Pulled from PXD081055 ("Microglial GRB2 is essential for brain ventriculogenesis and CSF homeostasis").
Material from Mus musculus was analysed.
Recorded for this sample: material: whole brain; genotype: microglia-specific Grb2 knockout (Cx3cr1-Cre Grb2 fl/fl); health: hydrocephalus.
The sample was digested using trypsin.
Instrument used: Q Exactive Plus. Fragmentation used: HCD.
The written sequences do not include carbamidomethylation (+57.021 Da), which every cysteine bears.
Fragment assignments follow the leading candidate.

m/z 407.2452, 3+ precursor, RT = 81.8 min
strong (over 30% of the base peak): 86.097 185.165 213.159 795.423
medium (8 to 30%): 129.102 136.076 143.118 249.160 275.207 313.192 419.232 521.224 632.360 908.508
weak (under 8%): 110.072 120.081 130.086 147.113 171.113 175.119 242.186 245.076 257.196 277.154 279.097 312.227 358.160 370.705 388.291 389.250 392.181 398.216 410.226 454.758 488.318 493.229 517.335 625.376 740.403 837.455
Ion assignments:
175.12: y1+
389.25: y3+
488.32: y4+
625.38: y5+
313.19: y5++
740.40: y6+
370.71: y6++
837.46: y7+
419.23: y7++
171.11: b2+
410.23: y7-H2O++
143.12: a2+
86.10: immonium L/I
110.07: immonium H
Suggested sequence: GLLVPDHVITR
Conf.: 99%
Mods: none | Elemental formula: C55H94N16O15 | Precursor error: +4.3 ppm | Matched intensity: 34% | Cleavages seen: 7 of 10 | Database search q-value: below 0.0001 | Organism: Mus musculus | Neutral mass: 1218.714 Da